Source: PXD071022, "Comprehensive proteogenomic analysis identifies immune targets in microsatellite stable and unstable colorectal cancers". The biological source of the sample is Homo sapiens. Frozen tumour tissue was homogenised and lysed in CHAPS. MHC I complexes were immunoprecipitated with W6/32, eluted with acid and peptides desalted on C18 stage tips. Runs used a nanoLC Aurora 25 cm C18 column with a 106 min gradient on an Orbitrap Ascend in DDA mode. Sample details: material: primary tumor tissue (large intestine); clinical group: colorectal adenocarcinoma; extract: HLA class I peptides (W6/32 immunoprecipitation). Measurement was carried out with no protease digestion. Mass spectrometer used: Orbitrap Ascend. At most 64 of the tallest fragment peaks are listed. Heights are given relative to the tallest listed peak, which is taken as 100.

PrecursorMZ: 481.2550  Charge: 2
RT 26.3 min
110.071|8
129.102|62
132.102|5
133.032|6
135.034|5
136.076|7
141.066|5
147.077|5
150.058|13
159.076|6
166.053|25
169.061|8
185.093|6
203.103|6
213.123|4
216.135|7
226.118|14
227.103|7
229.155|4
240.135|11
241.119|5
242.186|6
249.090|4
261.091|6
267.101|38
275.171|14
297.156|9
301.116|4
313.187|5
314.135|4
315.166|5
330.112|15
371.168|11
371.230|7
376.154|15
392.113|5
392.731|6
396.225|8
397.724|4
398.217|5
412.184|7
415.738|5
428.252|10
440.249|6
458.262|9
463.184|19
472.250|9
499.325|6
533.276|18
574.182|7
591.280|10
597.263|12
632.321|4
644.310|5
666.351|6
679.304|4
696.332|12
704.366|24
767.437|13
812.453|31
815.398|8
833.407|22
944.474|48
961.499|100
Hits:
- KEIKSPEM	0.99
Modifications: none
Elemental formula: C41H72N10O14S
Monoisotopic mass: 960.4950 Da
Share of listed intensity explained: 40%
From protein: Transmembrane protein 248 (TMEM248, Q9NWD8)
Residues: 44-51
Taxon: Homo sapiens
Precursor neutral mass: 960.495 Da
Residues whose order the peaks leave open: P6-E7
Assignments: 150.058 y1; 240.135 b2-H2O; 241.119 b2-NH3; 261.091 y2-H2O; 313.187 KSP internal; 314.135 SPE internal; 371.230 b3; 376.154 y3; 397.724 b7-H2O++; 398.217 b7-NH3++; 458.262 EIKS internal; 463.184 y4; 472.250 precursor-H2O++; 499.325 b4; 591.280 y5; 704.366 y6; 812.453 b7; 815.398 y7-H2O; 833.407 y7; 961.499 precursor